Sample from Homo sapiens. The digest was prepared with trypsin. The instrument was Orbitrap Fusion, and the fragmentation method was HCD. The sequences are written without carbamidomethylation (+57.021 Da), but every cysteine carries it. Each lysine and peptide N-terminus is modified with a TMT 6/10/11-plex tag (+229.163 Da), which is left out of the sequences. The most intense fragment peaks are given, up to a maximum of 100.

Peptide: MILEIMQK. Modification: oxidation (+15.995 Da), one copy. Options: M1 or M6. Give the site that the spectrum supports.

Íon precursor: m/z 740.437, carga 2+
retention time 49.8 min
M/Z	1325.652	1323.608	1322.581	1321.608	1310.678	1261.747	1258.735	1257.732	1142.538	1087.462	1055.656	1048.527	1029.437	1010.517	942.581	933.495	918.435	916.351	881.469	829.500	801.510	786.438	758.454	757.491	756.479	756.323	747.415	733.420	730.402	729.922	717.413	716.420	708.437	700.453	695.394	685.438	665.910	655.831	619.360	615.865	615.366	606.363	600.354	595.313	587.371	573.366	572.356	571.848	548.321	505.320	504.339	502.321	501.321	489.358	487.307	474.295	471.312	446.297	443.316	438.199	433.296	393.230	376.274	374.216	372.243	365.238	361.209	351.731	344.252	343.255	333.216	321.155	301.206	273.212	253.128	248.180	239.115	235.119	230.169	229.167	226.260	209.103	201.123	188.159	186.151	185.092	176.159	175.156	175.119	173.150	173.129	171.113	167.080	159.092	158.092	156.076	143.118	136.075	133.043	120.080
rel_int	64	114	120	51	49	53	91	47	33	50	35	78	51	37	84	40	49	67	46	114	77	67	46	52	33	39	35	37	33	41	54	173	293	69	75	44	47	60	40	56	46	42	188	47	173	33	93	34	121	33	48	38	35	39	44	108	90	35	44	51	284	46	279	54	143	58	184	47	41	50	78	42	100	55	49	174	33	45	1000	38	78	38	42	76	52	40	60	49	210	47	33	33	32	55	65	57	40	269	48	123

The ion evidence from b1 at 361.209, b3 at 587.371 and b4 at 716.420 matches a modified M6 and not a modification on M1. M6 is the site: MILEIM(ox)QK.

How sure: 99%
Ion assignments:
m/z 230.169: intact tag
m/z 333.216: a1
m/z 361.209: b1
m/z 374.216: y4-17^2+
m/z 376.274: y1
m/z 446.297: a2
m/z 474.295: b2
m/z 487.307: y2-17
m/z 504.339: y2
m/z 587.371: b3
m/z 700.453: y4-64
m/z 708.437: p-64^2+
m/z 716.420: b4
m/z 747.415: y4-17
m/z 801.510: a5
m/z 829.500: b5
m/z 942.581: y6-64
m/z 1055.656: y7-64